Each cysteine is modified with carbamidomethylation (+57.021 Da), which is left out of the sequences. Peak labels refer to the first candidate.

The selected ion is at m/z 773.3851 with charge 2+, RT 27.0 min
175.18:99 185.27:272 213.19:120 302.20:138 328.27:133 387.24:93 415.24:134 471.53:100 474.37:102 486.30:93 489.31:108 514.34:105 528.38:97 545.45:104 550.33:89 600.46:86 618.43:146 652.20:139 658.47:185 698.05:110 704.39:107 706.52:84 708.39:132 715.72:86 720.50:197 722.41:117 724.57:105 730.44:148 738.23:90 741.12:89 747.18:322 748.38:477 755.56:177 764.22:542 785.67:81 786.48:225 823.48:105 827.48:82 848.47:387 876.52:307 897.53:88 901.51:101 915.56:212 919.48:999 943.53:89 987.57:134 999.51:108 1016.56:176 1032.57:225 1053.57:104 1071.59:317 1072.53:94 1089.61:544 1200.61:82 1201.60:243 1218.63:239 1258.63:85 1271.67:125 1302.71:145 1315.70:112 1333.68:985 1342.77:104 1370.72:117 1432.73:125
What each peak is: {"y4+": 489.31, "y5+": 618.43, "y7+": 848.47, "y8+": 919.48, "y9+": 1032.57, "y10+": 1089.61, "y10++": 545.45, "y11+": 1218.63, "y12+": 1333.68, "y13+": 1432.73, "b2+": 213.19, "b3+": 328.27, "b5+": 514.34, "y8-H2O+": 901.51, "y10-H2O+": 1071.59, "y11-H2O+": 1200.61, "y11-NH3+": 1201.60, "a2+": 185.27, "a5+": 486.30, "precursor-H2O++": 764.22}
Proposed peptides:
* IVDEGIATEEQVDK - firm
Theoretical neutral mass: 1544.7570 Da | Precursor mass error: -0.9 ppm | Intensity explained: 49% | Backbone bonds with an ion: 9 of 13 | Neutral mass: 1544.756 Da | Order not shown by the fragments: T8-E9, Q11-K14

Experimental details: Sample conditions: run type: fraction series; organism: Candidatus Nanohaloarchaeum antarcticus with Halorubrum lacusprofundi (enrichment co-culture); material: cells (whole cell protein extract); extract: SDS-PAGE gel slice, in-gel trypsin digest; fraction: gel slice below 52 kDa. Peptides were produced with trypsin as the protease. Acquired on Orbitrap Fusion Lumos. Fragment m/z values are accurate only to about 0.5.